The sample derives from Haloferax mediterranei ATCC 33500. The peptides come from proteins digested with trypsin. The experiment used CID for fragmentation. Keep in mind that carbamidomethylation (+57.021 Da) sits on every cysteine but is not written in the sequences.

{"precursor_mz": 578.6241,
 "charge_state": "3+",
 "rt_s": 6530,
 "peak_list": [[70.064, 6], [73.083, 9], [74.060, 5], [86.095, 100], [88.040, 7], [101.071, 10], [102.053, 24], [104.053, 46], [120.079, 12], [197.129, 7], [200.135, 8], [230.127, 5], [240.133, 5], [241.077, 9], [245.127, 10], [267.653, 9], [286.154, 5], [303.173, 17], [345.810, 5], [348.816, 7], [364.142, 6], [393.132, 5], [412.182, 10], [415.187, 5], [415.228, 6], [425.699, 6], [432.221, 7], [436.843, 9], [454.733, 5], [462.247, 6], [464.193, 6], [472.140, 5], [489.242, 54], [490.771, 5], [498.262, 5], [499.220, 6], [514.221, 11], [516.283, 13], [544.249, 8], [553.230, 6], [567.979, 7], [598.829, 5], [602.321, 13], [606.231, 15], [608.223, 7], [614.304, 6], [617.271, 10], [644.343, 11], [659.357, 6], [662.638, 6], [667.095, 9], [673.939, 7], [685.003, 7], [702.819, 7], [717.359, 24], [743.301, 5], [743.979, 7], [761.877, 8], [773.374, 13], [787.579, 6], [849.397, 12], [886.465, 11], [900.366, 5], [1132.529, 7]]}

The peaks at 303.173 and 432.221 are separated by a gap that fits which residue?
A gap of 129.048 fits glutamate (E), residue mass 129.043.

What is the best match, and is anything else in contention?
1. SPAFLQELMDLGEQR 99%

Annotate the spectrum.
70.06 (Imm-P); 86.10 (Imm-L/I); 88.04 (Imm-D); 101.07 (Imm-Q); 104.05 (Imm-M); 120.08 (Imm-F); 245.13 (y_4^2+); 286.15 (y_2-17); 303.17 (y_2); 415.19 (y_3-17); 432.22 (y_3); 489.24 (y_4); 498.26 (b_5-18); 516.28 (b_5); 602.32 (y_5); 644.34 (b_6); 717.36 (y_6); 773.37 (b_7); 886.47 (b_8); 1132.53 (b_10)

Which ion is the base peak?
m/z 86.095 represents Imm-L/I, namely the immonium ion of leucine or isoleucine.

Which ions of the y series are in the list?
y2, y3, y4, y5 and y6.

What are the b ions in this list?
b5, b6, b7, b8 and b10.

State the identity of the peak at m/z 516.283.
Assignment for m/z 516.283: b_5, i.e. the first 5 residues (SPAFL), charge 1+.